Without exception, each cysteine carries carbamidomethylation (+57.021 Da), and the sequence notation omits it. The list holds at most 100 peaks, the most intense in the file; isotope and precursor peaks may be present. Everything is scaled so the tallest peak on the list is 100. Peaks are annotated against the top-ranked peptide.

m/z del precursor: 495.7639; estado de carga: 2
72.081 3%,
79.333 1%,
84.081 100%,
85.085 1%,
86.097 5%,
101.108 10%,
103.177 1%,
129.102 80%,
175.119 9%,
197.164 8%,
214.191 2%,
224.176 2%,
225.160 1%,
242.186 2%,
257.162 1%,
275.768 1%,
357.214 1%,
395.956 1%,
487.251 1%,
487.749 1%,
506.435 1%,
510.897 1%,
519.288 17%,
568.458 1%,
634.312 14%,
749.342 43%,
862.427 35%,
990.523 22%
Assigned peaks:
mz,ion
175.119,y1
519.288,y5
634.312,y6
749.342,y7
862.427,y8
242.186,b2
357.214,b3
257.162,y2-NH3
224.176,b2-H2O
225.160,b2-NH3
101.108,a1
214.191,a2
487.251,precursor-NH3²⁺
990.523,precursor
72.081,immonium V
84.081,immonium K-NH3
86.097,immonium L/I
85.085,immonium K-NH3+i
487.749,precursor-NH3²⁺+i
Sequence: KLDDGSTVR
Probability: 99%
Other contenders: none close
Elemental formula: C40H71N13O16 | Calculated mass: 989.5142 Da | Bond coverage: 5 of 8 | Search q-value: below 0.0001 | Protein match: Heat shock protein Hsp20 (hsp20-4, A0A060HNB5) | Residues: 51-59 | Neutral mass: 989.513 Da | Residues whose order the peaks leave open: G5-V8

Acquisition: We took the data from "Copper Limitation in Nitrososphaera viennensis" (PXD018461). This one is from Nitrososphaera viennensis EN76. Conditions of this sample: strain: EN76; material: cells; treatment: copper limitation (TETA chelator); time: 13 days; extract: TRIzol protein extract. Digest: trypsin. Note that the instrument was Q Exactive Plus. The peak lists were processed by MaxQuant, which moves fragments of known charge to their 1+ m/z.